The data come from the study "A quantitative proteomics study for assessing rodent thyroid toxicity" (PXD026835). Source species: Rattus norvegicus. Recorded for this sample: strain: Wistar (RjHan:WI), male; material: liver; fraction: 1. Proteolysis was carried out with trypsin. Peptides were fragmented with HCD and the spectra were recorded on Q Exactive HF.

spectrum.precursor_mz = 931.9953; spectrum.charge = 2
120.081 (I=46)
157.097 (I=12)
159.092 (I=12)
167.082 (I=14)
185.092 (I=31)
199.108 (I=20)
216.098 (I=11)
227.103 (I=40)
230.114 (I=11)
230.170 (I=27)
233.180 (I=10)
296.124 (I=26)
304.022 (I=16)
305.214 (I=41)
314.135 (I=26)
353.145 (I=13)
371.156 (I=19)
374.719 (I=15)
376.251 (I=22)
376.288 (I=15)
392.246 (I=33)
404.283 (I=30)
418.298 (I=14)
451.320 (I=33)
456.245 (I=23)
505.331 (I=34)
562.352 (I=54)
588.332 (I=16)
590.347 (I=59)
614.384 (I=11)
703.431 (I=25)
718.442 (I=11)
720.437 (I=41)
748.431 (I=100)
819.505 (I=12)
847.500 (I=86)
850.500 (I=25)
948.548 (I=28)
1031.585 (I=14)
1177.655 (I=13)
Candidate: [TMTpro]-SIGWVTTQSPESGIP (99%)
PTMs: a TMTpro tag on the N-terminus
Calculated mass: 1861.9746 Da
Intensity explained: 49%
Fragment ions: W immonium (159.09) | SPE-18 internal (296.12) | intact tag (305.21) | SPE internal (314.14) | PESG internal (371.16) | b1 (392.25) | b2 (505.33) | b3 (562.35) | a4 (720.44) | b4 (748.43) | a5 (819.51) | b5 (847.50) | b6 (948.55) | b7-18 (1031.59) | b8 (1177.66)